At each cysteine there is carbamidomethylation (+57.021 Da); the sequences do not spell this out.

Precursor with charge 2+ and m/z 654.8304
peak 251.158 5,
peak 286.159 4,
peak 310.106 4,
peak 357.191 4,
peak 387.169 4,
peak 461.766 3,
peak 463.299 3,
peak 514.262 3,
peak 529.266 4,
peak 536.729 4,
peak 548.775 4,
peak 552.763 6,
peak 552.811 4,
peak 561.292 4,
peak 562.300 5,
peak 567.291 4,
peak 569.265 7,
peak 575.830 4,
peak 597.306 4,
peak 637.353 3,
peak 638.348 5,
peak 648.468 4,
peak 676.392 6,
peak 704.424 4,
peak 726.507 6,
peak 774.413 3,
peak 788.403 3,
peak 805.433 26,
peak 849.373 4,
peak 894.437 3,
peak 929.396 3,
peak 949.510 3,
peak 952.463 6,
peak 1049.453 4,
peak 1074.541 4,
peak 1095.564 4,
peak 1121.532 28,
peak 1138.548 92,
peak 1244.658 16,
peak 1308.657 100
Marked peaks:
1308.657 precursor
1138.548 y(8)
1121.532 y(8)-NH3
805.433 y(6)
676.392 y(5)
952.463 y(7)
1074.541 y(8)-CH4SO
1049.453 b(8)
357.191 b(3)
788.403 y(6)-NH3
Ranked matches:
1. AVWM[+15.9949]EDTK[+72.0211]LK (confidence 85%)
2. anything else (confidence 15%)
PTMs: oxidation on M4 and lactylation on K8; Formula: C58H93N13O19S; Calculated mass: 1307.6431 Da; Precursor error: +2.4 ppm; Intensity explained: 68%; Bond coverage: 5 of 9; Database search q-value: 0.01; Order taken from the database: A1-V2, D6-K8, L9-K10

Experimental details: Sampled organism(s): Mus musculus. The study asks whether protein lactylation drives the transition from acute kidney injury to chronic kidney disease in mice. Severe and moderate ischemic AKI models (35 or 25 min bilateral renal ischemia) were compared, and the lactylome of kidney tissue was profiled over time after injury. Conditions of this sample: material: kidney. Digestion was done with trypsin. Analysis was carried out on timsTOF Pro. The software merged each recognised isotope cluster into one peak at charge 1.